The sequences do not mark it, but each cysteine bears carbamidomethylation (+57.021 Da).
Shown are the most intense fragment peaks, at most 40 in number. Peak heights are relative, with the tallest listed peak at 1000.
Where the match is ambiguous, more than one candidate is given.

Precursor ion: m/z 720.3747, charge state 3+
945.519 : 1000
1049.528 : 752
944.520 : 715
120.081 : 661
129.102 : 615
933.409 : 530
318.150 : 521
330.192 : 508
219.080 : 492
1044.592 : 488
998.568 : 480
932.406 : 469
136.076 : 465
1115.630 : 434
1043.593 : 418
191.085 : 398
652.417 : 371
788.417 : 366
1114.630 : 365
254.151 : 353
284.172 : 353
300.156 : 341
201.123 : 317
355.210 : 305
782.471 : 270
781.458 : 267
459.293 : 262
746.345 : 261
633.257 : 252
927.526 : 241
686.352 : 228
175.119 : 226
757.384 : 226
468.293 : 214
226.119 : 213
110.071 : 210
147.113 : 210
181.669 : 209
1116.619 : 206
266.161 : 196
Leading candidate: M[Oxidation]AVEADLADLAVYEALLAHK
Conf.: 99%
Alternative assignments: n/a
Modified residues: oxidation on M1
Molecular formula: C96H155N23O31S
Monoisotopic mass: 2158.0980 Da
Bonds covered: 14 of 19
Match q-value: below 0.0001
From protein: Uncharacterized protein Rv3412 (Rv3412, P9WKY9)
Measured neutral mass: 2158.102 Da
Order not fixed by the main ion series: M1-A2, E4-D6, A8-D9, A15-L16
Explained peaks: 147.113 y1, 284.172 y2, 355.210 y3, 468.293 y4, 652.417 y6, 781.458 y7, 944.520 y8, 1043.593 y9, 1114.630 y10, 219.080 b2, 318.150 b3, 633.257 b6, 746.345 b7, 932.406 b9, 129.102 y1-H2O, 266.161 y2-H2O, 254.151 b3-CH4SO, 191.085 a2, 300.156 int AVE, 110.071 immonium H, 136.076 immonium Y, 933.409 b9 M+1, 1044.592 y9 M+1, 1115.630 y10 M+1
Likely co-fragmented peptide: LKPAFEGLAALGGFDDVALQK, 3+, precursor 720.73. Ions: 459.293 y4, 788.417 y7, 927.526 b9, 998.568 b10, 1049.528 y10

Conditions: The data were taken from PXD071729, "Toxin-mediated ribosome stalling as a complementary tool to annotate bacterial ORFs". organism=Mycobacterium tuberculosis H37Rv. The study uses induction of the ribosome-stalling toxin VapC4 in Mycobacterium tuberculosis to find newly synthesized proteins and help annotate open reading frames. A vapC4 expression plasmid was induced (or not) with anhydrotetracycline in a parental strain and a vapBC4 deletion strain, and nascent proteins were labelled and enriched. Peptides were produced with trypsin as the protease. The experiment used Orbitrap Eclipse as its mass spectrometer.